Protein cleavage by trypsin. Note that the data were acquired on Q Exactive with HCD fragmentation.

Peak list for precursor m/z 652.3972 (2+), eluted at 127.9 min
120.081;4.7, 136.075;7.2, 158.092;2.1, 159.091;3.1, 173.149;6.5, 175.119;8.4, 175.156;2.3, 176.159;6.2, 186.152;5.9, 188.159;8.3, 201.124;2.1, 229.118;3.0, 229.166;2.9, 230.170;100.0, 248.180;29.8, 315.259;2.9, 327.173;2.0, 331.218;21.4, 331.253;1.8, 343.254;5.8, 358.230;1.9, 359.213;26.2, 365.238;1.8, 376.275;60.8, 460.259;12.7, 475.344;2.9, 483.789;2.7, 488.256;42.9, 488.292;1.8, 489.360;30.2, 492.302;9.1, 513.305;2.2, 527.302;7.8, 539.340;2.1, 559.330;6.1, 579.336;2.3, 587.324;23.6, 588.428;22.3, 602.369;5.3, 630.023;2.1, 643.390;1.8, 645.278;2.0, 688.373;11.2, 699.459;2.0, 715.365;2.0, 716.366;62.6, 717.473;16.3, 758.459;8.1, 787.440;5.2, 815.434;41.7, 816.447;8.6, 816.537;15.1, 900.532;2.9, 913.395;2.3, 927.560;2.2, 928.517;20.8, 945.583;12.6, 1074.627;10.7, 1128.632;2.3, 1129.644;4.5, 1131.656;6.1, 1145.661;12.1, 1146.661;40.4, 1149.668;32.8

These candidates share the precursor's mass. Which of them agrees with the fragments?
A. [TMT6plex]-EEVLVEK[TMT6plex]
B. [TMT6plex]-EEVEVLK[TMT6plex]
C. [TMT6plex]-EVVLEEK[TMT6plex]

The answer is B.

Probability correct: 99%
Annotation: internal EV-28 201.124, internal EV 229.118, cleaved tag 230.170, a1 331.218, b1 359.213, y1 376.275, a2 460.259, b2 488.256, y2 489.360, a3 559.330, b3 587.324, y3 588.428, p-18^2 643.390, a4 688.373, y4-18 699.459, b4 716.366, y4 717.473, a5 787.440, b5 815.434, y5 816.537, b6 928.517, y6 945.583